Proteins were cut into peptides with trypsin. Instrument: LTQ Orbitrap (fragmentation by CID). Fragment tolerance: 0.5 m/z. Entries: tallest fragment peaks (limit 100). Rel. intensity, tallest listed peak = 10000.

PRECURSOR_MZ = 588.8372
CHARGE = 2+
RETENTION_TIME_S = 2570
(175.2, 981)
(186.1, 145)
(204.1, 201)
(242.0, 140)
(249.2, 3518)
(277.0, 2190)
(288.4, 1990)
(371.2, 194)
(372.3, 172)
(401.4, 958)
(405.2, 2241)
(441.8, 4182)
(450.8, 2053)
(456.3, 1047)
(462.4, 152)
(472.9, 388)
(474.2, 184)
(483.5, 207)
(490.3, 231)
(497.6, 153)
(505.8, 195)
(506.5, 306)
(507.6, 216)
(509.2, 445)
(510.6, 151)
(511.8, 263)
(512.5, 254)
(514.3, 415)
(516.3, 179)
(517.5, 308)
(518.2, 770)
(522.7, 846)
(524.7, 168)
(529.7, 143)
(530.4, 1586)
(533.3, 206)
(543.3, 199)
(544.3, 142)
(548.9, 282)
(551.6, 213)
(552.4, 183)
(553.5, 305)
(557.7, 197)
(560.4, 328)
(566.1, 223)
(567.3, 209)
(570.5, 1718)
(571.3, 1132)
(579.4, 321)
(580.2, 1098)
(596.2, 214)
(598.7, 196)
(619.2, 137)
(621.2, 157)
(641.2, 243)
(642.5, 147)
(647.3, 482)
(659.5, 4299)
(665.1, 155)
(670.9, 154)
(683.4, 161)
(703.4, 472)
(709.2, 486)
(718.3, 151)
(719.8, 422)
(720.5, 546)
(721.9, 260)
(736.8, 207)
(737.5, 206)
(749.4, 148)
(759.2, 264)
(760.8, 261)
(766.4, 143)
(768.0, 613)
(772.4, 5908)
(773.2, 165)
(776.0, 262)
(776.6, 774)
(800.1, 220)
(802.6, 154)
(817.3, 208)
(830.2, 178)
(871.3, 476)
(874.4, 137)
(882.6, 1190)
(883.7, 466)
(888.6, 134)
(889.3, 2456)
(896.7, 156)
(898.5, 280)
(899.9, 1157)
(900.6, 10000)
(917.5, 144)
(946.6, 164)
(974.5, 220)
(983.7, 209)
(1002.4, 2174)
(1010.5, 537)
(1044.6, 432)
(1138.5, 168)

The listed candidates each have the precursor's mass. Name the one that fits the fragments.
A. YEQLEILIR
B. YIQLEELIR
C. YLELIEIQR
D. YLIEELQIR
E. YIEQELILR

Option B.

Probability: 99%
Ions assigned: 175.2: y1; 288.4: y2; 401.4: y3; 530.4: y4; 659.5: y5; 772.4: y6; 900.6: y7; 450.8: y7²⁺; 277.0: b2; 405.2: b3; 647.3: b5; 776.6: b6; 889.3: b7; 1002.4: b8; 512.5: y4-H2O; 882.6: y7-H2O; 441.8: y7-H2O²⁺; 249.2: a2; 490.3: a4; 580.2: prec-H2O²⁺; 883.7: y7-H2O 13C